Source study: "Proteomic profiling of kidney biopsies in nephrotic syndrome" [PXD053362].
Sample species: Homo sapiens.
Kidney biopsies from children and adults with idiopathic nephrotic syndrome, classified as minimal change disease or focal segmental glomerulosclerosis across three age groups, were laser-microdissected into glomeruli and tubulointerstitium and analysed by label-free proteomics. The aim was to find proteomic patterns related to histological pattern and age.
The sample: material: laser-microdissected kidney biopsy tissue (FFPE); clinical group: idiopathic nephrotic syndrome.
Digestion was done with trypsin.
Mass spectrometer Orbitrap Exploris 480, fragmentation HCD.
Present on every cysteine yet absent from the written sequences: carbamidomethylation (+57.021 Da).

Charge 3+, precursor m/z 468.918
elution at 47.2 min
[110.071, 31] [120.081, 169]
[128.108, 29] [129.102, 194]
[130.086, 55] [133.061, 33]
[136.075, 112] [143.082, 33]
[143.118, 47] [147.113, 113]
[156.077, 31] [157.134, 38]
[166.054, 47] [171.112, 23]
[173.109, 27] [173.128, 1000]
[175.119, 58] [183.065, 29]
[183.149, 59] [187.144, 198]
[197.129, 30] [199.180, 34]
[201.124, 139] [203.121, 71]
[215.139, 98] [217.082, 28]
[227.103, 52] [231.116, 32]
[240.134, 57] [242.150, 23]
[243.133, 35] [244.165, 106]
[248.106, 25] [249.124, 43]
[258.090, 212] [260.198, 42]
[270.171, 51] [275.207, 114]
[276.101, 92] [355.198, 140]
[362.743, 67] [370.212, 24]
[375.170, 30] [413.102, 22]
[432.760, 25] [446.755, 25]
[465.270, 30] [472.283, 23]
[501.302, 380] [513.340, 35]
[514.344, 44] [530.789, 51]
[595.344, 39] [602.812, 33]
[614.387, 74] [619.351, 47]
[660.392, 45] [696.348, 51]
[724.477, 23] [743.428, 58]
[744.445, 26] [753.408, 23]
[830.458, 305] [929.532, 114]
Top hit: SLGSMVSEIPEKK (99%)
PTMs: none
Elemental formula: C60H105N15O21S
Matched intensity: 67%
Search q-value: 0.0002
Assigned peaks: 173.128 = a2; 501.302 = y4; 830.458 = y7; 258.090 = internal GSM-H2O; 129.102 = y1-H2O; 355.198 = internal PEK; 201.124 = b2; 929.532 = y8; 275.207 = y2; 147.113 = y1; 215.139 = internal EI-CO; 276.101 = internal GSM; 614.387 = y5; 203.121 = internal MV-CO; 743.428 = y6; 240.134 = b3-H2O; 130.086 = y1-NH3; 227.103 = internal PE; 530.789 = y9^2; 143.118 = internal LG-CO; 243.133 = internal EI; 602.812 = y11^2; 231.116 = internal MV; 465.270 = y8^2; 375.170 = internal GSMV; 217.082 = internal SE; 242.150 = y4-H2O^2; 171.112 = internal LG